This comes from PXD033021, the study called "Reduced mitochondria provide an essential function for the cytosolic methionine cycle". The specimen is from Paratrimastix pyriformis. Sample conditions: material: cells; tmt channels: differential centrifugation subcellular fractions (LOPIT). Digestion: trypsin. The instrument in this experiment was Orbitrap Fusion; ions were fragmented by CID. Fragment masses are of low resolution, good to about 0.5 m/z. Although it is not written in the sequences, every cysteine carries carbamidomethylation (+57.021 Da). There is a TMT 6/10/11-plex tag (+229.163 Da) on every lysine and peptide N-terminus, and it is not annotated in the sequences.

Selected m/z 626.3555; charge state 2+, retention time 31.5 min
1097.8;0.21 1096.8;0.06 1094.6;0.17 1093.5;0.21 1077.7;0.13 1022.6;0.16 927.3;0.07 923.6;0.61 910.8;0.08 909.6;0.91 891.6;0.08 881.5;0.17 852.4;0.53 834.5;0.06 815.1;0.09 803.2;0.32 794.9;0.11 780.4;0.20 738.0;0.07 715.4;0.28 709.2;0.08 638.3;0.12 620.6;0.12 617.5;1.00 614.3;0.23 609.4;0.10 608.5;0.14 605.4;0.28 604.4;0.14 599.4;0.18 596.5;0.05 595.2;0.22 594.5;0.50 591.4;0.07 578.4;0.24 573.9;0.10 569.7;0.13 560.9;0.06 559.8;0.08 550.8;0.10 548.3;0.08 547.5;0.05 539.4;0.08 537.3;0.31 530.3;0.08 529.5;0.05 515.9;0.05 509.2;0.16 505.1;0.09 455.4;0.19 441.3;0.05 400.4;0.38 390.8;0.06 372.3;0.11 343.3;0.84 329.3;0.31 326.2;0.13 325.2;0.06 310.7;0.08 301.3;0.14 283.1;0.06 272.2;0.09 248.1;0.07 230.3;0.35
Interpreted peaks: 343.3 y3 +PAR, 272.2 y5^2 +AE, 614.3 y6 +A, 715.4 y7 +T, 852.4 y8 +H, 923.6 y9 +A, 329.3 b1 +V, 400.4 b2 +A, 537.3 b3 +H, 638.3 b4 +T, 780.4 b6 +AA, 390.8 b6^2, 909.6 b7 +E, 1077.7 b9 +PA, 539.4 b9^2, 325.2 y3-H2O, 326.2 y3-NH3, 834.5 y8-H2O, 891.6 b7-H2O, 301.3 a1, 372.3 a2, 509.2 a3, 455.4 b7^2 or y4-NH3, 617.5 p-H2O^2, 910.8 b7 M+1
Candidate: VAHTAAEPAR, 99%
Modifications: only the fixed ones
Matched intensity: 57%
From protein: Emopamil-binding protein (PAPYR_9597, A0ABQ8UDK0)
Protein positions: 192-201
Species: Paratrimastix pyriformis
Order not fixed by the main ion series: P8-A9